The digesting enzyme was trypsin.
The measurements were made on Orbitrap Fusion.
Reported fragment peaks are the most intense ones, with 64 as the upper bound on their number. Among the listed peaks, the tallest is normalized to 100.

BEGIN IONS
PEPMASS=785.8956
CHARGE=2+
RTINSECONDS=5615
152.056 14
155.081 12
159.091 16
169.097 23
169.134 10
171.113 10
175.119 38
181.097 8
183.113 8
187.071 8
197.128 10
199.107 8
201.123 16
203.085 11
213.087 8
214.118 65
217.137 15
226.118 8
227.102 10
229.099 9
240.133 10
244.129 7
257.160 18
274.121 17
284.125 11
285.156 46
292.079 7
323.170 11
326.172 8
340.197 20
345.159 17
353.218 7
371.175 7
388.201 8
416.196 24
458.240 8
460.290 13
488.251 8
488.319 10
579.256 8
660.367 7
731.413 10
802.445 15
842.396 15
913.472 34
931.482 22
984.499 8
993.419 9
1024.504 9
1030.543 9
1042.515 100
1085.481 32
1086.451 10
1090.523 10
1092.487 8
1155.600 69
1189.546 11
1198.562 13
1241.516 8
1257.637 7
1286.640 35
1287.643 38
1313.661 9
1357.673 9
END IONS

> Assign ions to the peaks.
y1 +R (175.119) | y4 +LVT (488.319) | y6 +GD (660.367) | y7 +A (731.413) | y8 +A (802.445) | y9 +E (931.482) | y10 +V (1030.543) | y13 +GPE (1313.661) | y9-H2O (913.472) | imm(W) (159.091)

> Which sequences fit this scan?
WAGPEVEAAGDLVTR
Estimated confidence: 99%